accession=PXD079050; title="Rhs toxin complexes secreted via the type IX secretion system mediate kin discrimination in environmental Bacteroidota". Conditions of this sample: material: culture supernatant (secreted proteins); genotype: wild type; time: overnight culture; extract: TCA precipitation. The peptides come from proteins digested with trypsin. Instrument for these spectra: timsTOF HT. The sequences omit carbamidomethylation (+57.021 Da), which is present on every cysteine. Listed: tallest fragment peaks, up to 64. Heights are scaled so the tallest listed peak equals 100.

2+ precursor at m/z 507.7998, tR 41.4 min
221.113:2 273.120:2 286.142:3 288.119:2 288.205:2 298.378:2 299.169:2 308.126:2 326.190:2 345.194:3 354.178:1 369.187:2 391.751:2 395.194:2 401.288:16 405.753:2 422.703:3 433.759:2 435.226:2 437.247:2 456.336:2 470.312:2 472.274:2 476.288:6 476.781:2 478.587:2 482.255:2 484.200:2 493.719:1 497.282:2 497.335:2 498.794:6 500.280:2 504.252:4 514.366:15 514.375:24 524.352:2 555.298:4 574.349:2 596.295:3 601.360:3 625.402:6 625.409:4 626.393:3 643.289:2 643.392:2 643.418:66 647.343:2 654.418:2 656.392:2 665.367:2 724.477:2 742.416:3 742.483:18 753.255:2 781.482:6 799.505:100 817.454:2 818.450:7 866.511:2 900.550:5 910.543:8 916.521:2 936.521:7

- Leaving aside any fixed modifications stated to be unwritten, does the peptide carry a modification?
  None.

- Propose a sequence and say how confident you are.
  #1 NTGVELLLR [99%]

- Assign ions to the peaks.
  b_3 (273.120) | internal-GVE (286.142) | y_2 (288.205) | b_4-H2O (354.178) | y_3 (401.288) | b_5-NH3 (484.200) | prec-H2O(2+) (498.794) | y_4 (514.375) | y_5-H2O (625.402) | y_5-NH3 (626.393) | y_5 (643.418) | y_6-H2O (724.477) | y_6 (742.483) | y_7 (799.505) | y_8 (900.550)

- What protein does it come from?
  SusC/RagA family TonB-linked outer membrane protein (D1632_03595, A0A3M7LG26), residues 707 to 715 (other genes whose proteins hold it: 1).

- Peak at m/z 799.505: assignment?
  m/z 799.505 is due to y_7, that is, the last 7 residues (GVELLLR), charge 1+.

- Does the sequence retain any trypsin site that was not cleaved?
  Zero.

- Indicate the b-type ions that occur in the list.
  b3.